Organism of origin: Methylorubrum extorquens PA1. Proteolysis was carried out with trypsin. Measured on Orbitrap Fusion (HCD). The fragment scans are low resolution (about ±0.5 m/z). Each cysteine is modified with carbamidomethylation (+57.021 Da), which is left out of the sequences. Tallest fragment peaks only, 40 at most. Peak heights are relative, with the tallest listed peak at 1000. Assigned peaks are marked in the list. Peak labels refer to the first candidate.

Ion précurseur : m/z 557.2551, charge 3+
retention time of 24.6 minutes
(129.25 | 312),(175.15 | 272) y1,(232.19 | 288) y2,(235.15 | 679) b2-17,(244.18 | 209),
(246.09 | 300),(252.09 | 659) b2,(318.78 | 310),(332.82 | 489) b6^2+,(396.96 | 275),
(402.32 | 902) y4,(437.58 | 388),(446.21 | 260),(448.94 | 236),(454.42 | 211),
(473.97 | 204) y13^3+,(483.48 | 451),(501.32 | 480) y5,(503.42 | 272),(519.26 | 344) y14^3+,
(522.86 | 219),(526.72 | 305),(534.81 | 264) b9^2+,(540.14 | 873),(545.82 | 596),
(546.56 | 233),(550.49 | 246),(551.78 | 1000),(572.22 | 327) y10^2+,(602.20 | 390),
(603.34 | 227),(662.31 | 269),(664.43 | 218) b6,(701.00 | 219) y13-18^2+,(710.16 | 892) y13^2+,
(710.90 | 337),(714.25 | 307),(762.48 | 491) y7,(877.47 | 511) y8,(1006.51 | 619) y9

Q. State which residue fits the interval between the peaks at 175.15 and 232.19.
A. Spacing 57.04 -> glycine (G), residue mass 57.02.

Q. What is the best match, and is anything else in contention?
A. NHGAFHEDCTVGIGR (0.99)

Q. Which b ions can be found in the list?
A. b2, b6 and b9.

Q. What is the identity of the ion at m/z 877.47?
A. That peak, m/z 877.47, is y8: the last 8 residues (DCTVGIGR), charge 1+.

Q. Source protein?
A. NADPH-dependent 7-cyano-7-deazaguanine reductase (queF, A9W6G8), residues 87 to 101.

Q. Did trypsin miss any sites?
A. No missed cleavages.